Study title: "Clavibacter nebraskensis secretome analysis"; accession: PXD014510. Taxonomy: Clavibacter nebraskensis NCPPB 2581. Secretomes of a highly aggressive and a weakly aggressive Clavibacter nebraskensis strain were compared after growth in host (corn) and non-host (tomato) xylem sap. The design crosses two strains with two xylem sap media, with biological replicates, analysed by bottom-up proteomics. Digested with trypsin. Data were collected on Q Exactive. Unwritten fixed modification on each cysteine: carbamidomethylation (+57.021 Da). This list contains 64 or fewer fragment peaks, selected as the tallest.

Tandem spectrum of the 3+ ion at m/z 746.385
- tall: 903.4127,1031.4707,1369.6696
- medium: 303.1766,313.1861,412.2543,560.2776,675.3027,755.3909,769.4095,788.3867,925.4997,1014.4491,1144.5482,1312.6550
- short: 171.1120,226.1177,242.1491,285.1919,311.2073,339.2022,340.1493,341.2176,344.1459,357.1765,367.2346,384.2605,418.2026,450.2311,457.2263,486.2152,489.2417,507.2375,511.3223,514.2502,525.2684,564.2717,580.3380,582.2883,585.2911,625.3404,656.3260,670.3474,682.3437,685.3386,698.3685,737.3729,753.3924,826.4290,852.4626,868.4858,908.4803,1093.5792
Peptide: AVAAVVDEIGPAIQDLDAADQR (0.99)
Mods: none; Calculated mass: 2236.1335 Da; Share of listed intensity explained: 90%; Bond coverage: 17 of 21; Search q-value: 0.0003; Neutral mass: 2236.133 Da; Order taken from the database: A1-V2, D7-E8, P11-A12, Q21-R22
Peak identities: {"171.1120": "b2", "226.1177": "internal GPA", "242.1491": "b3", "285.1919": "a4", "303.1766": "y2", "313.1861": "b4", "339.2022": "internal IGPA", "341.2176": "internal VAAV", "344.1459": "internal VDE", "357.1765": "internal IQD", "384.2605": "a5", "412.2543": "b5", "418.2026": "y3", "457.2263": "internal VDEI", "489.2417": "y4", "507.2375": "y9-H2O++", "511.3223": "b6", "525.2684": "internal PAIQD", "560.2776": "y5", "564.2717": "y10-NH3++", "675.3027": "y6", "685.3386": "y13++", "755.3909": "b8", "788.3867": "y7", "903.4127": "y8", "925.4997": "b10", "1014.4491": "y9-NH3", "1031.4707": "y9", "1093.5792": "b12", "1144.5482": "y10", "1312.6550": "y12", "1369.6696": "y13"}